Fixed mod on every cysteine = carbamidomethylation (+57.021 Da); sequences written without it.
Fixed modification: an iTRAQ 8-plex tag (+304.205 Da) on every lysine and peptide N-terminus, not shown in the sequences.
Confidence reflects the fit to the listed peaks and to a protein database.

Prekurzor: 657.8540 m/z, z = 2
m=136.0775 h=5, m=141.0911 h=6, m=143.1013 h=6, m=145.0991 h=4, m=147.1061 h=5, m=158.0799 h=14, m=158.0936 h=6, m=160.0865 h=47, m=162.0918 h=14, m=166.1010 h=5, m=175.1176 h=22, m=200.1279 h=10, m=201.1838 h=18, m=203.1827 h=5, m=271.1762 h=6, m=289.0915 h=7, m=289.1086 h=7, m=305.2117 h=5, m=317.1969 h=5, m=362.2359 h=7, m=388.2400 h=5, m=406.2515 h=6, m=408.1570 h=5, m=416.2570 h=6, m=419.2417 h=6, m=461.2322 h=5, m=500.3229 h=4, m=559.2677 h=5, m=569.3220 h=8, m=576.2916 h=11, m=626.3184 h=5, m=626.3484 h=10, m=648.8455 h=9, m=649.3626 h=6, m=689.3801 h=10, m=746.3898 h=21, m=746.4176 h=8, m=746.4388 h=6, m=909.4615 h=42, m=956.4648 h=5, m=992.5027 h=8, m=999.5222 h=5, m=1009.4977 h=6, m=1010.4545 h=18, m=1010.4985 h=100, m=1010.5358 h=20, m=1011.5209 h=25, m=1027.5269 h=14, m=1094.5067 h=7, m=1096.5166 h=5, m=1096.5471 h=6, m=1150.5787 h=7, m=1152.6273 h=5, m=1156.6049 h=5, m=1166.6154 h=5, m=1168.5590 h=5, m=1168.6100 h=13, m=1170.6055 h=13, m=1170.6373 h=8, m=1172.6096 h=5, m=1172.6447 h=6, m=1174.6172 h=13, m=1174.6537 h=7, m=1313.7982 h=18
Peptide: TYGICGAIR (0.99)
Modified residues: only the fixed ones; Share of listed intensity explained: 28%; Bond coverage: 8 of 8; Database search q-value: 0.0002; Precursor neutral mass: 1313.693 Da; Order not fixed by the main ion series: none
Marked peaks:
Imm-Y	136.08
y(1)-NH3	158.09
y(1)	175.12
y(2)-NH3	271.18
cleaved tag	305.21
y(4)	416.26
y(5)-NH3	559.27
b(2)	569.32
y(5)	576.29
b(3)	626.35
prec-H2O²⁺	648.85
y(6)	689.38
y(7)	746.39
y(8)	909.46
b(6)	956.46
a(7)	999.52
b(7)-H2O	1009.50
b(7)	1027.53

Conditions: The sample material stems from Mus musculus. Experimental condition: material: cultured fibroblast cells; time: 24 h treatment; medium: DMEM with 10% fetal bovine serum; mixed in run: normal NIH-3T3 and Ras-transformed NIH-3T3 cells treated with vehicle (DMSO), geldanamycin, PU-H71 or pochoxime A. Protease for the digest: trypsin. Acquisition was done on TripleTOF 5600.